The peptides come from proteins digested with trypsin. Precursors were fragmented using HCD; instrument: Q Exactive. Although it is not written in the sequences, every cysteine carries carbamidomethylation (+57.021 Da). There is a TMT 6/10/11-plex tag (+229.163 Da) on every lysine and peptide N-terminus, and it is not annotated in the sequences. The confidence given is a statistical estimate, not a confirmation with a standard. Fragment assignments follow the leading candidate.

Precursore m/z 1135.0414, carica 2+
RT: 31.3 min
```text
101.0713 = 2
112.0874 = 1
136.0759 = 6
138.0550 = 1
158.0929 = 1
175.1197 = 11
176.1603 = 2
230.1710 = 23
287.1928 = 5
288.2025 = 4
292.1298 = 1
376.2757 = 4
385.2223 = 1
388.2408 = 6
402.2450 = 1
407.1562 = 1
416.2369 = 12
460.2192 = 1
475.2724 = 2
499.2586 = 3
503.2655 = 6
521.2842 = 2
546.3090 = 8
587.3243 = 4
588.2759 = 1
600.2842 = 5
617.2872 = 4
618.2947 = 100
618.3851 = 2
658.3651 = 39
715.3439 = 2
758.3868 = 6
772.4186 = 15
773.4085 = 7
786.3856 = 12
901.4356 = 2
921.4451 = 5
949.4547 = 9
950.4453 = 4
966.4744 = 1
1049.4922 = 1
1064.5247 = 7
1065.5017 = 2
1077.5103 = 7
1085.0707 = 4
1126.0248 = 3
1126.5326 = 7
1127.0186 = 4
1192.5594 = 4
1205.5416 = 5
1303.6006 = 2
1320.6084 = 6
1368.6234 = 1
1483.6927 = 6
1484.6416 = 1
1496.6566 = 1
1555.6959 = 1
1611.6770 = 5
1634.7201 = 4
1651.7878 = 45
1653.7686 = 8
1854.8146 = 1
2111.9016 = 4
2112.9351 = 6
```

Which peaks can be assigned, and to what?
[(175.1197, "y1"), (288.2025, "y2"), (402.2450, "y3"), (587.3243, "y5"), (658.3651, "y6"), (901.4356, "y8"), (1064.5247, "y9"), (1192.5594, "y10"), (1320.6084, "y11"), (1483.6927, "y12"), (1651.7878, "y14"), (287.1928, "b1"), (416.2369, "b2"), (503.2655, "b3"), (618.2947, "b4"), (715.3439, "b5"), (786.3856, "b6"), (949.4547, "b7"), (1077.5103, "b8"), (1205.5416, "b9"), (1368.6234, "b10"), (1496.6566, "b11"), (158.0929, "y1-NH3"), (385.2223, "y3-NH3"), (499.2586, "y4-NH3"), (588.2759, "y10-NH3 2+"), (1303.6006, "y11-NH3"), (600.2842, "b4-H2O"), (388.2408, "a2"), (475.2724, "a3"), (758.3868, "a6"), (921.4451, "a7"), (1126.0248, "precursor-H2O 2+"), (1126.5326, "precursor-NH3 2+"), (292.1298, "YQ internal"), (407.1562, "YQD internal"), (460.2192, "PAYQ internal"), (101.0713, "imm(Q)"), (112.0874, "imm(R-NH3)"), (136.0759, "imm(Y)"), (230.1710, "whole tag")]

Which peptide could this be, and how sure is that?
GESDPAYQQYQDAANNLR
P(correct): 99%

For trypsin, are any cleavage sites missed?
None present.

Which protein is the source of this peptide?
Protein disulfide-isomerase A4 (PDIA4, P13667), residues 314 to 331.

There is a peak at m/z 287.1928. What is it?
For m/z 287.1928, the assignment is b1: the first residue (G), charge 1+.